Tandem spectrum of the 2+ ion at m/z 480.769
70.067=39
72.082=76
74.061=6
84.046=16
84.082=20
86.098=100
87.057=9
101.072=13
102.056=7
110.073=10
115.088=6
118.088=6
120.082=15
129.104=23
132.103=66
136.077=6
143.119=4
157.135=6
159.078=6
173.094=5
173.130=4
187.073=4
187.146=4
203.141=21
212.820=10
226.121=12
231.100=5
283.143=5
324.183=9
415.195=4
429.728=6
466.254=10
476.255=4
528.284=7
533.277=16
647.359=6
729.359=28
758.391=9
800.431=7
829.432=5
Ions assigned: 70.067 (imm. P) | 84.046 (imm. E-H2O) | 84.082 (imm. K-NH3) | 86.098 (imm. L/I) | 101.072 (imm. Q) | 102.056 (imm. E) | 120.082 (imm. F) | 132.103 (y1) | 203.141 (y2) | 226.121 (internal-PQ) | 283.143 (internal-GPQ) | 476.255 (b4) | 533.277 (b5) | 758.391 (b7) | 829.432 (b8)
Putative peptide: KEAFGPQAL
Probability: 0.99
Mods: none
Molecular formula: C44H69N11O13
Theoretical neutral mass: 959.5076 Da
Bonds covered: 4 of 8
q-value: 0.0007
Organism: Homo sapiens
Precursor neutral mass: 959.523 Da
Residues the ladder does not order: K1-F4, P6-Q7

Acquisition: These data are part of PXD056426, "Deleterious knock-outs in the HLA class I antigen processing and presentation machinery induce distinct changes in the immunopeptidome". Sample origin: Homo sapiens. The sample: strain: HAP1; material: cultured cells; extract: HLA class I immunopeptides (W6/32 immunoprecipitation). Sample preparation did not include digestion with a protease. Acquisition details: instrument Q Exactive HF, fragmentation HCD.